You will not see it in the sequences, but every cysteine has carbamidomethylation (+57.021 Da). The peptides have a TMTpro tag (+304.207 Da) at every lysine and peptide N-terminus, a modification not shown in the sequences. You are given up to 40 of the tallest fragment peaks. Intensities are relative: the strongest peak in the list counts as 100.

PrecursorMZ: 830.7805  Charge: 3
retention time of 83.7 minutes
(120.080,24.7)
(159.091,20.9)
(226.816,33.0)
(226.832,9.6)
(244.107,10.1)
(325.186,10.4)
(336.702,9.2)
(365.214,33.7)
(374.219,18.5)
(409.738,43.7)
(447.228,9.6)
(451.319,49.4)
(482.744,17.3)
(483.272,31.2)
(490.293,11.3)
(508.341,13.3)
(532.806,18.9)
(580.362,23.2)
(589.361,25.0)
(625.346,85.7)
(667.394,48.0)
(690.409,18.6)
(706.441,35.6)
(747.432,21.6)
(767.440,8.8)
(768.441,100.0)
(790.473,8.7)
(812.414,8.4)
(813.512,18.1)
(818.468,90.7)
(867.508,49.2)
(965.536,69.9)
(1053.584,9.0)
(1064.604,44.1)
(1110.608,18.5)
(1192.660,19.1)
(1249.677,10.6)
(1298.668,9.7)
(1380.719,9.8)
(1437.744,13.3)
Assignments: y1 451.319, y2 580.362, y3 667.394, y4 768.441, y5 867.508, y6 1053.584, y7 1110.608, y9 1298.668, b2 490.293, b3 589.361, b4 690.409, b5 747.432, b6 818.468, b7 965.536, b8 1064.604, b9 1192.660, b10 1249.677, b11 1380.719, b12 1437.744, a6 790.473, internal GW 244.107, imm F 120.080, imm W 159.091
Call: GQVTGAFVQGMGWVTSEK
Certainty: very high, 99%
Mods: only the fixed ones
Formula: C99[13C]14H178N24[15N]4O32S
Theoretical neutral mass: 2489.3234 Da
Error: -1.5 ppm
Explained intensity: 64%
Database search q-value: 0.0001
Protein: Xanthine dehydrogenase, C-terminal subunit (xdhB, Q6MJY2)
Measured neutral mass: 2489.320 Da
Order not shown by the fragments: G1-Q2

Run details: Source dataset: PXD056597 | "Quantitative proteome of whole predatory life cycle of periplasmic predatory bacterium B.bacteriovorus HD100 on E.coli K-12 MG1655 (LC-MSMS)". Derived from Bdellovibrio bacteriovorus HD100. Sample conditions: strain: HD100 and K-12 MG1655; material: cell pellet; genotype: wild type; medium: Ca/HEPES buffer. Cleavage enzyme: trypsin. These spectra were measured on Orbitrap Fusion Lumos.